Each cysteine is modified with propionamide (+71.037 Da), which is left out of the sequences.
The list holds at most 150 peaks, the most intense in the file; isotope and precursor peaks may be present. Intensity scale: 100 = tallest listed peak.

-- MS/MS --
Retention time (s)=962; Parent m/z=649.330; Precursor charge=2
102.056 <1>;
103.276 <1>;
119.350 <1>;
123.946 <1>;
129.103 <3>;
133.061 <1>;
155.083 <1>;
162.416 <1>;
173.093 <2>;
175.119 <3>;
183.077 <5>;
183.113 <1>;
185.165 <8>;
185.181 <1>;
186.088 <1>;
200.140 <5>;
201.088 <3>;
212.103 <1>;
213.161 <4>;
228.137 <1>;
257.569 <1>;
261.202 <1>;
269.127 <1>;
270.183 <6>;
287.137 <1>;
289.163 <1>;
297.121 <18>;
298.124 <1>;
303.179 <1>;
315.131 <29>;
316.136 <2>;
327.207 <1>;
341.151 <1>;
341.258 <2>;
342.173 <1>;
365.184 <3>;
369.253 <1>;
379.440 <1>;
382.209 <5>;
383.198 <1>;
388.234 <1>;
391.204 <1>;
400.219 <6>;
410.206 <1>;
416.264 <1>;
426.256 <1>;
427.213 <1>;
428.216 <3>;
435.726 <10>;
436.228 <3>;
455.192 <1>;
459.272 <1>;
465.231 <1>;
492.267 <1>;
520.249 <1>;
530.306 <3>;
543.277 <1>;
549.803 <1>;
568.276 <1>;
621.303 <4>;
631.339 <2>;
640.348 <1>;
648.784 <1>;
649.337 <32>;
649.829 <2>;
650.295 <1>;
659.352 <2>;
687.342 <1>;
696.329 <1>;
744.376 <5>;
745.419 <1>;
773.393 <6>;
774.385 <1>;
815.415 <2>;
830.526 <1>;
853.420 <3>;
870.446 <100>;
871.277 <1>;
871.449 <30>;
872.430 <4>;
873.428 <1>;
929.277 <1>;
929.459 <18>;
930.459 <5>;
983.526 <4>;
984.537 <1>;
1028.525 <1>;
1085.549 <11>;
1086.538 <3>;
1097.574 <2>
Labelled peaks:
mz,ion
870.446,y7
871.449,y7+i
315.131,b3
297.121,b3-18
435.726,y7(2+)
400.219,a4
773.393,y6
200.140,internal NI-28
183.077,b2-18
983.526,y8
621.303,b6-18
436.228,y7(2+)+i
530.306,y4
175.119,y1
201.088,b2
853.420,y7-17
428.216,b4
173.093,a2
1097.574,y9
316.136,b3+i
659.352,y5
303.179,y2
102.056,a1
492.267,y8(2+)
427.213,y7-17(2+)
568.276,internal PNENI
298.124,b3-18+i
984.537,y8+i
416.264,y3
455.192,internal PNEN
228.137,internal NI
212.103,internal PN
186.088,internal AN
696.329,internal PNENIQ
410.206,b4-18
287.137,a3
Peptide: EANIPNENIQR (99%)
Mods: none; Elemental formula: C53H88N18O20; Theoretical neutral mass: 1296.6422 Da; Matched intensity: 64%; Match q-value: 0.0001; Observed mass: 1296.645 Da; Stretches of unproven order: E1-A2
Likely also present: VIGVGGAGNNAVNR, charge 2, m/z 649.36; its peaks: b2 213.161, b3 270.183, y2 289.163, b4 369.253, y3 388.234, y4 459.272, y7 744.376, y8 815.415, y10 929.459, y11 1028.525, y12 1085.549

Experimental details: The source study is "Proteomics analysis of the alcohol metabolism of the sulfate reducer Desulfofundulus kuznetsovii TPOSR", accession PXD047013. Sample: Desulfofundulus sp. TPOSR. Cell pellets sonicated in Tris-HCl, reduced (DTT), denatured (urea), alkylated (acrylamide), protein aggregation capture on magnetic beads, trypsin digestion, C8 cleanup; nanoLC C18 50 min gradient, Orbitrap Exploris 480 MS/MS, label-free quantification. Experimental condition: strain: TPOSR (DSM 110707); genome: GCF_011393055.1; material: cells; treatment: lactate (20 mM) as electron donor; time: mid-exponential phase. Proteolysis: trypsin. The peptide ions were fragmented by HCD; the mass spectrometer was Orbitrap Exploris 480.